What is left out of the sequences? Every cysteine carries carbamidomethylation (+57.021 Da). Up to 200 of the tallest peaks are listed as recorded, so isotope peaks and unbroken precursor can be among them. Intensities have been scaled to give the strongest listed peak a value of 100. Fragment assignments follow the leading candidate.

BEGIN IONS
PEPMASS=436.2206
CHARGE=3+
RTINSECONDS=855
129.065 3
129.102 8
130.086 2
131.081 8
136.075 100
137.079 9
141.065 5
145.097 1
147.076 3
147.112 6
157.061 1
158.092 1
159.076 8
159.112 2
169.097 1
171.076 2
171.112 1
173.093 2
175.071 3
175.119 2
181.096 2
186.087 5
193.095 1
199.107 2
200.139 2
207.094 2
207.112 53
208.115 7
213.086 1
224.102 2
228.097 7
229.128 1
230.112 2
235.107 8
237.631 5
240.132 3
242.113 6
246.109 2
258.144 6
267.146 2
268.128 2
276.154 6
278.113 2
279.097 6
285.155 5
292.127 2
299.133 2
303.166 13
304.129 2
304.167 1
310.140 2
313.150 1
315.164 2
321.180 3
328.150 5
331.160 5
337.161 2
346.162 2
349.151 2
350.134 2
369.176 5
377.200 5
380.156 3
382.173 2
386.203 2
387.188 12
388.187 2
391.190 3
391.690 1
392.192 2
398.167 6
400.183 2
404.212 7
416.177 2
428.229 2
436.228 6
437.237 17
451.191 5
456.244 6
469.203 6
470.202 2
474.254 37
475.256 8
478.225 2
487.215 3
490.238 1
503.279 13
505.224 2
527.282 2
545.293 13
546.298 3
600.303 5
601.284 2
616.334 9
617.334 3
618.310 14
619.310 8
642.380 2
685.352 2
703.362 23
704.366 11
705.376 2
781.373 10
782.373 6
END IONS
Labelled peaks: y1-H2O 129.102, y1-NH3 130.086, a2 147.076, y1 147.112, b2-H2O 157.061, b2 175.071, b3-H2O 228.097, SAA internal 230.112, y4²⁺ 237.631, AAP internal 240.132, b3 246.109, y2-H2O 258.144, y2 276.154, PTE-H2O internal 310.140, PTE internal 328.150, ASTA internal 331.160, y3 377.200, b5-H2O 416.177, y9-H2O²⁺ 428.229, y4-H2O 456.244, y4 474.254, y4 13C 475.256, b6-H2O 487.215, b6 505.224, y5-H2O 527.282, y5 545.293, y5 13C 546.298, y6 616.334, y6 13C 617.334, y7-H2O 685.352, y7 703.362, y7 13C 704.366
Proposed sequence: SSASTAVSAAPTEK - firm, 99%
Molecular formula: C53H91N15O23; Theoretical neutral mass: 1305.6412 Da; Share of listed intensity explained: 31%; Protein: Glucocorticoid receptor (NR3C1, P04150); Protein's organism: Homo sapiens

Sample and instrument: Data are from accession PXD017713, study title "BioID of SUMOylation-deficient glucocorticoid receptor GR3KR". The sample is from Homo sapiens. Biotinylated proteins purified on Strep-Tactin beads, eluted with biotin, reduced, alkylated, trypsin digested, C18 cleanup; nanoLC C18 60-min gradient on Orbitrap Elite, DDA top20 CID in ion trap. Sample details: strain: Flp-In 293 T-REx; material: cells; genotype: BirA*-GR3KR SUMOylation-deficient glucocorticoid receptor (K277,293,703R), tetracycline-inducible; treatment: vehicle (ethanol); time: 6 h; extract: Strep-Tactin biotin pull-down. Digestion: trypsin. Measured on LTQ Orbitrap Elite (HCD).